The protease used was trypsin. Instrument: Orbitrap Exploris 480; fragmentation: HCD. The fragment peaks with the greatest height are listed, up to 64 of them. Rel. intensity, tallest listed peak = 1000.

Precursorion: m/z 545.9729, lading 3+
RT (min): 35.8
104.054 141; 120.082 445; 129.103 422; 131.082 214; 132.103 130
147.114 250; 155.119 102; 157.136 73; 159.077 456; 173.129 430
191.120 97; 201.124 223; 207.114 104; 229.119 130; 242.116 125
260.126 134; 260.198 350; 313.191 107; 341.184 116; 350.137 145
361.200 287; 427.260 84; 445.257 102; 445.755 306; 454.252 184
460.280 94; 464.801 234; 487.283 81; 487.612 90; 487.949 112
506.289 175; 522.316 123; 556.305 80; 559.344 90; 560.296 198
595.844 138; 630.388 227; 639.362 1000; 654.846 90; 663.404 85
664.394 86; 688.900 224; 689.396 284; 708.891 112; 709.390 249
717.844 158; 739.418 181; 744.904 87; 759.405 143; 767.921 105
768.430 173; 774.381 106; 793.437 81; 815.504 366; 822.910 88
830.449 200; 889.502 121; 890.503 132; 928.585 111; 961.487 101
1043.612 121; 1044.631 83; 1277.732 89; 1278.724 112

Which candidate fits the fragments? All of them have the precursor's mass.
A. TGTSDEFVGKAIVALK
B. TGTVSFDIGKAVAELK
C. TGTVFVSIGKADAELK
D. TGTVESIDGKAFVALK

Answer: B (TGTVSFDIGKAVAELK). Matched fragment ions of the b and y series: 7 for A, 18 for B, 10 for C and 9 for D.

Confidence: 0.99
Peak annotations:
120.082  immonium F
129.103  y1-H2O
131.082  a2
147.114  y1
159.077  b2
173.129  internal-TV-CO
201.124  internal-TV
229.119  internal-DI
242.116  b3-H2O
260.126  b3
260.198  y2
341.184  b4-H2O
350.137  internal-SFD
460.280  y4
464.801  y9²⁺
522.316  y10²⁺
559.344  y5
595.844  y11²⁺
630.388  y6
639.362  y12²⁺
688.900  y13²⁺
689.396  y13²⁺ M+1
739.418  y14²⁺
759.405  y15-NH3²⁺
767.921  y15²⁺
815.504  y8
928.585  y9
1043.612  y10
1277.732  y12
1278.724  y12 M+1